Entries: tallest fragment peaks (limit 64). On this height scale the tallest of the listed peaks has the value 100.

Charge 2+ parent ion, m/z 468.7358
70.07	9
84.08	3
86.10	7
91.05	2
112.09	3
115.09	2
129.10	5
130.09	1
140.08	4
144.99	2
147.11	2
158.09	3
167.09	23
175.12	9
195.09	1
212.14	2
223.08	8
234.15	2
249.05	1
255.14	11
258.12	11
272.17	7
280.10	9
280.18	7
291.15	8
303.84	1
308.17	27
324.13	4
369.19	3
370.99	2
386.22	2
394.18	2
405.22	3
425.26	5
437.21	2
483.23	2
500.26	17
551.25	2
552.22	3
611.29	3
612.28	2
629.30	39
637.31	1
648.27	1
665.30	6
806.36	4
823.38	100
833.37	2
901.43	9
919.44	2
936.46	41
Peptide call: LH(+57.02)ENNPR (probable, 90%)
PTMs: carbamidomethylation on H2; Mass error: -0.3 ppm; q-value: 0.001; Neutral mass: 935.457 Da; Residues the ladder does not order: none
Peaks accounted for:
70.07	9 P immonium
84.08	3 unassigned
86.10	7 L/I immonium
91.05	2 unassigned
112.09	3 R-NH3 immonium
115.09	2 unassigned
129.10	5 unassigned
130.09	1 unassigned
140.08	4 unassigned
144.99	2 unassigned
147.11	2 unassigned
158.09	3 y1-NH3
167.09	23 unassigned
175.12	9 y1
195.09	1 unassigned
212.14	2 unassigned
223.08	8 unassigned
234.15	2 unassigned
249.05	1 unassigned
255.14	11 y2-NH3
258.12	11 unassigned
272.17	7 y2
280.10	9 unassigned
280.18	7 a2
291.15	8 unassigned
303.84	1 unassigned
308.17	27 b2
324.13	4 int(H(+57.02)E)
369.19	3 y3-NH3
370.99	2 unassigned
386.22	2 y3
394.18	2 unassigned
405.22	3 unassigned
425.26	5 unassigned
437.21	2 b3
483.23	2 y4-NH3
500.26	17 y4
551.25	2 b4
552.22	3 int(H(+57.02)ENN)
611.29	3 y5-H2O
612.28	2 unassigned
629.30	39 y5
637.31	1 a5
648.27	1 b5-NH3
665.30	6 b5
806.36	4 y6-NH3
823.38	100 y6
833.37	2 unassigned
901.43	9 unassigned
919.44	2 unassigned
936.46	41 precursor

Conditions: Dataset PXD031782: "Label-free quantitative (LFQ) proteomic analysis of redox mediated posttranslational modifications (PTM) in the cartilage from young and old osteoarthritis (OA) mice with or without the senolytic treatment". The sample is from Mus musculus. The study asks whether intra-articular senolytic treatment (UBX0101, a p53/MDM2 interaction inhibitor) changes oxidative post-translational modifications (advanced glycation and lipoxidation end products) and protein abundance in knee joint cartilage of young and aged mice with surgically induced osteoarthritis. Young (10 week) and aged (19 month) male mice received anterior cruciate ligament transection and then vehicle or UBX0101 injections, and cartilage proteins were analysed by label-free proteomics. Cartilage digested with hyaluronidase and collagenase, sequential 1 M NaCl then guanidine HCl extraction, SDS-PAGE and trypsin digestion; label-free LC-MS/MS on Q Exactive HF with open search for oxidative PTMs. The sample: strain: C57BL/6; material: knee joint cartilage; health: osteoarthritis (anterior cruciate ligament transection). The digestion used trypsin. What were the spectra measured on? Q Exactive HF.